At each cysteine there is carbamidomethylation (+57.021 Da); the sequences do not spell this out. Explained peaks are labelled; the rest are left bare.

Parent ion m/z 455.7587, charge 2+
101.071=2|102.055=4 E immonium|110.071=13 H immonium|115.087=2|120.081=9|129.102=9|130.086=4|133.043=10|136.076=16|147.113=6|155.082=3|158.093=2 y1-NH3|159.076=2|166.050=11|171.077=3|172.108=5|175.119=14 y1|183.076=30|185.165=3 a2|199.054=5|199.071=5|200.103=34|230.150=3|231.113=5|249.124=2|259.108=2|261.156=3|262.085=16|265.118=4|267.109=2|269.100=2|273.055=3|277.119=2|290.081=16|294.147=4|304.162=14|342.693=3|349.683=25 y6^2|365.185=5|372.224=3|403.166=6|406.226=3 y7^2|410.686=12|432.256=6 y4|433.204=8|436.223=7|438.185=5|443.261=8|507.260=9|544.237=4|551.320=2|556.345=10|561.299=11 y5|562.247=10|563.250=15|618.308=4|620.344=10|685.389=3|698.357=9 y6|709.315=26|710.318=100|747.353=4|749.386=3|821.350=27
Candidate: VLHEISGR
Certainty: very likely
Theoretical neutral mass: 909.5032 Da
Precursor error: -0.4 ppm
Intensity explained: 15%
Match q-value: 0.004
Protein: Bifunctional protein GlmU (glmU, A0ABY3H0Q0)
Organism: Streptomyces albidoflavus
Precursor neutral mass: 909.503 Da
Likely interfering peptide: CELAAAM[Oxidation]K [z=2] - y1 147.113, b2 290.081, y2 294.147, y3 365.185, b3 403.166, y4 436.223, y5 507.260, y6 620.344, y7 749.386

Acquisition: Digestion protease: trypsin. MS2 spectra: HCD, acquired on Orbitrap Exploris 480.